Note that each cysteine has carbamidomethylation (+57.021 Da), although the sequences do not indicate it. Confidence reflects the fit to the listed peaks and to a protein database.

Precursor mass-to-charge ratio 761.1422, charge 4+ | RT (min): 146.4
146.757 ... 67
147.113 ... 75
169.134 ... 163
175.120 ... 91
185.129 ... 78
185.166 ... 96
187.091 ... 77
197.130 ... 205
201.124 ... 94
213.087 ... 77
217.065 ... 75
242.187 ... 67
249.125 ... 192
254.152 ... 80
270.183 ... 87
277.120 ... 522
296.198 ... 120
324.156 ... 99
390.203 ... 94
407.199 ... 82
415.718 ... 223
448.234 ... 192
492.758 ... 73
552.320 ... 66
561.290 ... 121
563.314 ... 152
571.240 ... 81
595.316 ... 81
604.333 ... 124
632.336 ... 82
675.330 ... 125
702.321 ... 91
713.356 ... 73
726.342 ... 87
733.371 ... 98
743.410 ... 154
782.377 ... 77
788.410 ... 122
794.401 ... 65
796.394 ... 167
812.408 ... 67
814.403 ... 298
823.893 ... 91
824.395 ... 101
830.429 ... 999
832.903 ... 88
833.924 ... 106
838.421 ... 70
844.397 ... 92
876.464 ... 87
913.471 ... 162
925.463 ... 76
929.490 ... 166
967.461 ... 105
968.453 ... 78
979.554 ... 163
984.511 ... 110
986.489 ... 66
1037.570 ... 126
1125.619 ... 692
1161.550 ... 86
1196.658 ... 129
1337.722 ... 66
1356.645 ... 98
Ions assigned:
mz,ion
147.113,y1 +K
604.333,y5
733.371,y6 +E
830.429,y7 +P
415.718,y7(2+)
929.490,y8 +V
1125.619,y10 +PV
563.314,y10(2+)
1196.658,y11 +A
277.120,b2 +FE
390.203,b3 +L
713.356,b6 +PPE
814.403,b7 +T
913.471,b8 +V
984.511,b9 +A
1356.645,b13
242.187,y2-18
796.394,b7-18
249.125,a2
169.134,PV-28 internal
185.129,LA internal
197.130,PV internal
201.124,TV internal
296.198,PVV internal
324.156,PPE internal
571.240,PESEQ internal
Candidate: FELPPETVAAGDEFAASLAPVVPESEQLK
P(correct): 0.99
Chemical formula: C138H213N31O46
Theoretical neutral mass: 3040.5281 Da
Mass error: +3.8 ppm
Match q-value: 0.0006
Organism: Arabidopsis thaliana
Neutral mass: 3040.540 Da

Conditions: This one is from Arabidopsis thaliana. The study determines the structure and flexibility of the plant TPLATE endocytic complex by integrative structural approaches including crosslinking mass spectrometry. Protease for the digest: trypsin.